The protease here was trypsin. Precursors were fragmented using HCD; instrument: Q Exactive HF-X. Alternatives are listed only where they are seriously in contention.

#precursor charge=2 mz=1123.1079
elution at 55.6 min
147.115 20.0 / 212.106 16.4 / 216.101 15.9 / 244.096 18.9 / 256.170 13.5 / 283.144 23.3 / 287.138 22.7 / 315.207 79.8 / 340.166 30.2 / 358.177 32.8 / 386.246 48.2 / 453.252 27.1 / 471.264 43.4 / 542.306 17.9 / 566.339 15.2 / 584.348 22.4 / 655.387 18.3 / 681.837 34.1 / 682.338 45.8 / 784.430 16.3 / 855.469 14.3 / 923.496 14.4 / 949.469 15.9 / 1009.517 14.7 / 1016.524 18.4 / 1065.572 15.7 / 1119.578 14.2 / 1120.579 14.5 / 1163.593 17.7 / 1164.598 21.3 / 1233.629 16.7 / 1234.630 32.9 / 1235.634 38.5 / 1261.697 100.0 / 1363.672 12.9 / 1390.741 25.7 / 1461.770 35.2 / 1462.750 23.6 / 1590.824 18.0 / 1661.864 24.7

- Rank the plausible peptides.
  {"SQAALLAEAEPVAASDQSFVIK": 0.99}

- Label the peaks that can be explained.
  m/z 147.115: y1
m/z 923.496: y8
m/z 1065.572: y10
m/z 1261.697: y12
m/z 1390.741: y13
m/z 1461.770: y14
m/z 1590.824: y15
m/z 1661.864: y16
m/z 216.101: b2
m/z 287.138: b3
m/z 358.177: b4
m/z 471.264: b5
m/z 584.348: b6
m/z 655.387: b7
m/z 784.430: b8
m/z 855.469: b9
m/z 340.166: b4-18
m/z 453.252: b5-18
m/z 566.339: b6-18
m/z 244.096: int. DQ
m/z 256.170: int. AAL

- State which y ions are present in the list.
  y1, y8, y10, y12, y13, y14, y15 and y16.

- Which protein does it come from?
  DNA-directed DNA polymerase (dnaX, A0A2X0R161, Brochothrix thermosphacta), residues 471 to 492 (shared; other genes: 1).

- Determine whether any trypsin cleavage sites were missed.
  Missed cleavages: none.

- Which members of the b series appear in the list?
  b2, b3, b4, b5, b6, b7, b8 and b9.